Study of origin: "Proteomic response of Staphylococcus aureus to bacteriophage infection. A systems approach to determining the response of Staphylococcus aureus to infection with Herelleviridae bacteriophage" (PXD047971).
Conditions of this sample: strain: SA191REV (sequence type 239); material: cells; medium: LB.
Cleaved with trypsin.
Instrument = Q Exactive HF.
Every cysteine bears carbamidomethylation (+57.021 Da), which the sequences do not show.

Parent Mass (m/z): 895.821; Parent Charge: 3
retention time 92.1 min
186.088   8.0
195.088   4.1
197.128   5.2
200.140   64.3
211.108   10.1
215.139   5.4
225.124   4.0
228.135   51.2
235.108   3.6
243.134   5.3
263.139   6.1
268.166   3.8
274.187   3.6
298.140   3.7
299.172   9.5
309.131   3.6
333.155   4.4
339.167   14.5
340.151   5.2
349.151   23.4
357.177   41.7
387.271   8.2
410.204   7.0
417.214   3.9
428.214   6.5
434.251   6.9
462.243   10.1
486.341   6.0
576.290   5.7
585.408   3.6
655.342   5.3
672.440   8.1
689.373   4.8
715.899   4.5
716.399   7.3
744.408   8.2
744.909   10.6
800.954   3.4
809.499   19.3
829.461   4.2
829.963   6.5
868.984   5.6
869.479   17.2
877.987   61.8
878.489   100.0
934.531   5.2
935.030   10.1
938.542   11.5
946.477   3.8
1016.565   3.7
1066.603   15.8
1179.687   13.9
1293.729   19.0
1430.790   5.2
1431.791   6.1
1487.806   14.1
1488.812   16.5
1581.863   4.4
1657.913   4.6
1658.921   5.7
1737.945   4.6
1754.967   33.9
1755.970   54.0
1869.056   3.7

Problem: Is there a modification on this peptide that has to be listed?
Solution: None to report.

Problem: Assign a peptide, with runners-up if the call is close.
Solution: NIEINAYIPGIGHNLQEHSVVLVR (firm)

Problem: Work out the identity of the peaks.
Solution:
| m/z | ion |
|---|---|
| 274.19 | y2 |
| 387.27 | y3 |
| 486.34 | y4 |
| 585.41 | y5 |
| 672.44 | y6 |
| 809.50 | y7 |
| 938.54 | y8 |
| 1066.60 | y9 |
| 1179.69 | y10 |
| 1293.73 | y11 |
| 1430.79 | y12 |
| 715.90 | y12^2 |
| 1487.81 | y13 |
| 744.41 | y13^2 |
| 800.95 | y14^2 |
| 1657.91 | y15 |
| 829.46 | y15^2 |
| 1754.97 | y16 |
| 877.99 | y16^2 |
| 934.53 | y17^2 |
| 228.14 | b2 |
| 357.18 | b3 |
| 655.34 | b6 |
| 1737.95 | y16-NH3 |
| 868.98 | y16-H2O^2 |
| 869.48 | y16-NH3^2 |
| 211.11 | b2-NH3 |
| 339.17 | b3-H2O |
| 340.15 | b3-NH3 |
| 200.14 | a2 |
| 186.09 | internal NA |
| 195.09 | internal GH |
| 215.14 | internal IE-CO |
| 225.12 | internal IE-H2O |
| 235.11 | internal AY |
| 243.13 | internal IE |
| 268.17 | internal IPG |
| 299.17 | internal INA |
| 309.13 | internal GHN |
| 349.15 | internal NAY |
| 428.21 | internal EINA |
| 462.24 | internal PGIGH |
| 576.29 | internal PGIGHN |
| 716.40 | y12^2+i |
| 744.91 | y13^2+i |
| 829.96 | y15^2+i |
| 878.49 | y16^2+i |
| 935.03 | y17^2+i |
| 1431.79 | y12+i |
| 1488.81 | y13+i |
| 1658.92 | y15+i |
| 1755.97 | y16+i |

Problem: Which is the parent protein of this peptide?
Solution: Small ribosomal subunit protein uS12 (rpsL, P0A0G7), residues 73 to 96.

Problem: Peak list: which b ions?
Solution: b2, b3 and b6.

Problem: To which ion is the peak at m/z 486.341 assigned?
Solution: The peak at m/z 486.341 is the ion y4, which here means the last 4 residues (VLVR), charge 1+.